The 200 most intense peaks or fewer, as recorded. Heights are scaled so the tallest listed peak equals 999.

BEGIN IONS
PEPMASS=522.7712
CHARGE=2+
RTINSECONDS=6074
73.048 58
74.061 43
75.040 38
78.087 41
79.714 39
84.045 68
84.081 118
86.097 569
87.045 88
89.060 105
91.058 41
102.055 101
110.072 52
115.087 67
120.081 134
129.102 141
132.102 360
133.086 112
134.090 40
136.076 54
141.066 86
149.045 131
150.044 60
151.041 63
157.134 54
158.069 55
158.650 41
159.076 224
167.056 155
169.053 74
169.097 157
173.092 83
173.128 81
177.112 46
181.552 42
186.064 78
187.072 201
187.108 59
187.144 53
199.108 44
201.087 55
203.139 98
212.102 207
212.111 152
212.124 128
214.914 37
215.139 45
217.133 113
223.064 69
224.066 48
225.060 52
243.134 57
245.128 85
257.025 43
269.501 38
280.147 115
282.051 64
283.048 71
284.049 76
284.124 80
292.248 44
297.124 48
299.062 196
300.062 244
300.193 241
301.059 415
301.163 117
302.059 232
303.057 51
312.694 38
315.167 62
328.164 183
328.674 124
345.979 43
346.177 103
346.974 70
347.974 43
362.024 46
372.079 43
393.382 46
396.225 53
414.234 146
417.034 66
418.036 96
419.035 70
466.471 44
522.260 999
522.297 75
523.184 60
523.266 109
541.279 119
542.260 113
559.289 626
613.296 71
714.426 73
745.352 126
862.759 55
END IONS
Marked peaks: y1+ (132.102), y2+ (203.139), y3+ (300.193), y4+ (414.234), b2+ (187.072), b3+ (284.124), b7+ (745.352), y4-H2O+ (396.225), b6-H2O+ (613.296), a2+ (159.076), int. TVN (315.167), int. PFT-H2O (328.164), int. PFT (346.177), int. PFTVN (559.289), imm. T (74.061), imm. E-H2O (84.045), imm. L/I (86.097), imm. E (102.055), imm. F (120.081)
Suggested sequence: GEPFTVNPAL (confidence 99%)
Modifications: none
Formula: C48H73N11O15
Calculated monoisotopic mass: 1043.5288 Da
Precursor error: -0.9 ppm
Share of listed intensity explained: 32%
Cleavages seen: 6 of 9
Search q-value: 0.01
From protein: Zinc finger protein 609 (ZNF609, O15014)
Protein positions: 712-721
Neutral mass: 1043.528 Da
Order not shown by the fragments: G1-E2, F4-V6

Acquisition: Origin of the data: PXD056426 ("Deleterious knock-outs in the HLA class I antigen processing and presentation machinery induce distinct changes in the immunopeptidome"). Origin (species): Homo sapiens. Experimental condition: strain: HAP1; material: cultured cells; extract: HLA class I immunopeptides (W6/32 immunoprecipitation). No protease was added before measurement. Instrument: Q Exactive HF, HCD.